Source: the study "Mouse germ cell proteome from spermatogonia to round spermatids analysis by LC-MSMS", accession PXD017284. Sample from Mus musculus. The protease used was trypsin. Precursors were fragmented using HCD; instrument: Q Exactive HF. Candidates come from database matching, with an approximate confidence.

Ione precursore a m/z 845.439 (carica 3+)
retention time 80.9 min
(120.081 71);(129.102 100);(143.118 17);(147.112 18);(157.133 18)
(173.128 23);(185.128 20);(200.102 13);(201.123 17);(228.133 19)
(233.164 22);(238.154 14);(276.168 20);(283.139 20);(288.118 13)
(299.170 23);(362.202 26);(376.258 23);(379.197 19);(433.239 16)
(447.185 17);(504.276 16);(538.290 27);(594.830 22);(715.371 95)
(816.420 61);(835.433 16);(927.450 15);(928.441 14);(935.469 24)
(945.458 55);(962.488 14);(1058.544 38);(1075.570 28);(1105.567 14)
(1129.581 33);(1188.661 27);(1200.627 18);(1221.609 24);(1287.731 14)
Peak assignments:
  120.08 Imm-F
  129.10 y1-H2O
  147.11 y1
  157.13 int. AL-CO
  173.13 int. VT-CO
  185.13 int. AL
  201.12 int. VT
  233.16 a2
  276.17 int. FK
  283.14 int. PNA
  288.12 int. TDA
  362.20 y3
  433.24 y4
  447.19 int. PSFD
  504.28 y5
  715.37 y7
  816.42 y8
  835.43 b7
  927.45 y9-H2O
  928.44 y9-NH3
  945.46 y9
  1058.54 y10
  1129.58 y11
  1200.63 y12
  1221.61 b11
Match: LFKPSFDVTDALAALETPNAASQK (99%)
Molecular formula: C114H180N28O37; Bonds covered: 12 of 23; Protein: DNA topoisomerase 2-binding protein 1 (Topbp1, Q6ZQF0); Position in protein: 835-858; Taxon: Mus musculus; Residues whose order the peaks leave open: L1-D7, V8-A11, P18-N19, S22-Q23